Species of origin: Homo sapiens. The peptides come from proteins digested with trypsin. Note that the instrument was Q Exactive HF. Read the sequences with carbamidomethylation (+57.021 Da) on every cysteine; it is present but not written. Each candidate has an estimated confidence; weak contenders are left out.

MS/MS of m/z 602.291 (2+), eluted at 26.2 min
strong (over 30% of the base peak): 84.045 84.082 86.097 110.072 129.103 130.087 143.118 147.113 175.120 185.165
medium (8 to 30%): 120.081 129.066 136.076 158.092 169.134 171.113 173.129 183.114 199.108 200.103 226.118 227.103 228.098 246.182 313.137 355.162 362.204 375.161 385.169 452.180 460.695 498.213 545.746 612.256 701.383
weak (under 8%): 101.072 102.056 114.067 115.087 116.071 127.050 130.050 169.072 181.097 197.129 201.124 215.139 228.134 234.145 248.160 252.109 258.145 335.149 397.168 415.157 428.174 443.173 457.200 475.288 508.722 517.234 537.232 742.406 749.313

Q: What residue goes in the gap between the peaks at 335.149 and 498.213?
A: Gap: 163.064 | Match: tyrosine (Y) | Residue mass: 163.063

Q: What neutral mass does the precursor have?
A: It comes to 1202.567 Da, via (m/z − 1.00728) × 2.

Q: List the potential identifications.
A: LGLGNHNYCR (0.99)

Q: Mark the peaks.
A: 86.097 = L/I immonium | 110.072 = H immonium | 136.076 = Y immonium | 143.118 = a2 | 158.092 = y1-NH3 | 171.113 = b2 | 175.120 = y1 | 228.134 = int(GLG) | 335.149 = y2 | 375.161 = y5 2+ | 452.180 = y7-NH3 2+ | 460.695 = y7 2+ | 498.213 = y3 | 508.722 = y8-NH3 2+ | 517.234 = y8 2+ | 537.232 = y9-NH3 2+ | 545.746 = y9 2+ | 612.256 = y4 | 749.313 = y5

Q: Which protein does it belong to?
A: Tissue-type plasminogen activator (PLAT, P00750), residues 171 to 180.

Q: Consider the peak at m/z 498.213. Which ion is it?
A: The peak at m/z 498.213 belongs to y3, i.e. the last 3 residues (YCR), charge 1+.

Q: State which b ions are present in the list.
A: b2.

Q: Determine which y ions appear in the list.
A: y1, y2, y3, y4, y5, y7, y8 and y9.